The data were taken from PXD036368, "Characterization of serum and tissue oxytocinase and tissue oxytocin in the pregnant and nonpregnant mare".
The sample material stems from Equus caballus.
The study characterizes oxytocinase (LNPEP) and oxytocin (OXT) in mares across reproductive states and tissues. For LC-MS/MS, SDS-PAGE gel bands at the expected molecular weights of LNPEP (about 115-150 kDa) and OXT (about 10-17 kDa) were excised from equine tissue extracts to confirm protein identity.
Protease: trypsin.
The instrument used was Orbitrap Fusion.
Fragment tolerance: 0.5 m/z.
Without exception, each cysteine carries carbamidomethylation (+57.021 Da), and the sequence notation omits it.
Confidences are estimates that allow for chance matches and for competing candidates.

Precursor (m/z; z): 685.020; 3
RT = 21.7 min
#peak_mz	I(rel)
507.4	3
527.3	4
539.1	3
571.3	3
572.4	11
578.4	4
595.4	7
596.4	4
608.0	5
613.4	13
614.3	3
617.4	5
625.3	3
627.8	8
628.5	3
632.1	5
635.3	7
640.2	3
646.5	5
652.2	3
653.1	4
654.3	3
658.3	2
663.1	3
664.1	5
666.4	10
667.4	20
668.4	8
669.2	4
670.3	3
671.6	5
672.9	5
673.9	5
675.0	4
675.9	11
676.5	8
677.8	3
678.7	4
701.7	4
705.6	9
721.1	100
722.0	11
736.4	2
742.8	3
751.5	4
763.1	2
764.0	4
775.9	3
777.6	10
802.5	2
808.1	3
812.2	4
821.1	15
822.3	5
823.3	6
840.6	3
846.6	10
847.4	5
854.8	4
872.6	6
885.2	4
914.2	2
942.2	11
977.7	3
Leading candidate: VAGGQSIPEAPPGDHLPGPTR
Confidence: secure, 99%
Also possible: none close
Modified residues: none | Elemental formula: C89H141N27O29 | Matched intensity: 38% | Source protein: Latent-transforming growth factor beta-binding protein 2 (LTBP2, A0A3Q2GXC3) | Protein's organism: Equus caballus | Measured neutral mass: 2052.038 Da
Interpreted peaks: 527.3 is y5 | 721.1 is y14++ | 821.1 is y16++ | 942.2 is y19++ | 613.4 is b7 | 572.4 is y11++ or b13-H2O++ | 777.6 is y7 or y15++ | 614.3 is b7 M+1